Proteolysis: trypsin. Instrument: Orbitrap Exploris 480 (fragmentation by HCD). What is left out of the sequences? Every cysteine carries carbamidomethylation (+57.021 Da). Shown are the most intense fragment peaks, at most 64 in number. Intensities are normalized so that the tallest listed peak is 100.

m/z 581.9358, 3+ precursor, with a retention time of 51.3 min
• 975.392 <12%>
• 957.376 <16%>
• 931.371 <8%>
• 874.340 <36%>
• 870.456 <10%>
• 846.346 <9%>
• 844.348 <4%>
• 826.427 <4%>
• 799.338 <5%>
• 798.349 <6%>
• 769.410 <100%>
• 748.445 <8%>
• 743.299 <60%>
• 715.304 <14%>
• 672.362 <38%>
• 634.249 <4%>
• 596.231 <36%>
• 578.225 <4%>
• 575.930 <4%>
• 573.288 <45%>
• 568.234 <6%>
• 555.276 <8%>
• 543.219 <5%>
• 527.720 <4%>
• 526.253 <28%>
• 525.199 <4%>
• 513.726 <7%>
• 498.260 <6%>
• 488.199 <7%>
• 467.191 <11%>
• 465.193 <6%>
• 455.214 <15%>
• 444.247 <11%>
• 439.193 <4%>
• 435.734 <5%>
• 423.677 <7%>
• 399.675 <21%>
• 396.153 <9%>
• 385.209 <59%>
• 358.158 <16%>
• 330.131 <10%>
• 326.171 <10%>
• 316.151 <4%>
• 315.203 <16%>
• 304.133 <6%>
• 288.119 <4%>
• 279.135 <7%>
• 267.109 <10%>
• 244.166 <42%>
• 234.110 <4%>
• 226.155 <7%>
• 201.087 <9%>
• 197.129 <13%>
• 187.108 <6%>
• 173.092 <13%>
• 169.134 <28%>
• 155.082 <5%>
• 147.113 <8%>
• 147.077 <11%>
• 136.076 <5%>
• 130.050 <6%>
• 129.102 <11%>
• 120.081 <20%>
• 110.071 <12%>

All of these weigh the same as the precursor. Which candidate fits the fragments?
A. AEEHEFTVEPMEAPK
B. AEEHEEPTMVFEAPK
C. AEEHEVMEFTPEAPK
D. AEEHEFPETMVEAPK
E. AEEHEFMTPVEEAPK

Pick E, AEEHEFMTPVEEAPK. b and y ions that find a matching peak: 12 for A, 11 for B, 10 for C, 11 for D and 20 for E.

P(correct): 0.99
Peaks accounted for:
110.071 imm(H)
120.081 imm(F)
129.102 y1-H2O
147.113 y1
169.134 internal PV-CO
173.092 a2
197.129 internal PV
201.087 b2
226.155 y2-H2O
244.166 y2
267.109 internal EH
315.203 y3
326.171 internal PVE
330.131 b3
358.158 internal VEE
385.209 y7 2+
396.153 internal EEH
435.734 y8 2+
439.193 a4
444.247 y4
455.214 internal PVEE
467.191 b4
488.199 b8 2+
526.253 internal PVEEA
527.720 b9-H2O 2+
543.219 internal EHEF
555.276 y5-H2O
568.234 a5
573.288 y5
575.930 precursor-H2O 3+
578.225 b5-H2O
596.231 b5
672.362 y6
715.304 b12 2+
743.299 b6
769.410 y7
799.338 b14 2+
846.346 a7
870.456 y8
874.340 b7
957.376 b8-H2O
975.392 b8